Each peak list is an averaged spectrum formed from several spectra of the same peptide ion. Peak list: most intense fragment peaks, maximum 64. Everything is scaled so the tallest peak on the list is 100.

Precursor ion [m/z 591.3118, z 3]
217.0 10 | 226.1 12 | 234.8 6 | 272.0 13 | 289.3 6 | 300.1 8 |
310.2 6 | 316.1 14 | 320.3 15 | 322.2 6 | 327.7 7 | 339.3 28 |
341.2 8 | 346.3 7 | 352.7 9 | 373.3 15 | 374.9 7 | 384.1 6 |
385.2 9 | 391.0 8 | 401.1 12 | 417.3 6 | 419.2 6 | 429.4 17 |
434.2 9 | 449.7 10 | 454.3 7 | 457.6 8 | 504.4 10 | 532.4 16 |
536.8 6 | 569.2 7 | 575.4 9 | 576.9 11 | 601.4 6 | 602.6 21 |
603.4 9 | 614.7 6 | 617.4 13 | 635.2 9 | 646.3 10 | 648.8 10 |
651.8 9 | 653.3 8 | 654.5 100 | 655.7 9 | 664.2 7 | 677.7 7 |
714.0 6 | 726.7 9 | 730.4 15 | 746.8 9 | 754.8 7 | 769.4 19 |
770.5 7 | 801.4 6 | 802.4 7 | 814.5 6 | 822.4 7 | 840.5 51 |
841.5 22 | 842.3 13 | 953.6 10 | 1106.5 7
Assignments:
* 310.2 = y2 +YK
* 429.4 = y3 +L[Label:13C(6)]
* 654.5 = y5 +PQ
* 769.4 = y6 +D
* 840.5 = y7 +A
* 953.6 = y8 +L
* 677.7 = y12²⁺
* 320.3 = b3 +FDG
* 419.2 = b4 +V
* 532.4 = b5 +L
* 801.4 = b8-H2O
* 504.4 = a5
* 575.4 = a6
* 655.7 = y5 M+1
* 770.5 = y6 M+1
* 841.5 = y7 M+1
Proposed sequence: FDGVLASELADPQL[Label:13C(6)]YK - 0.99
PTMs: a heavy SILAC label on L14; Elemental formula: C75[13C]6H124N18O26; Monoisotopic mass: 1770.9135 Da; Bond coverage: 9 of 15; Source protein: Methionine--tRNA ligase (metG, P00959); Residues: 405-420; Protein's organism: Escherichia coli

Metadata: Sample origin: Escherichia coli. The technique used to fragment the peptides was HCD. Fragment m/z values are accurate only to about 0.5.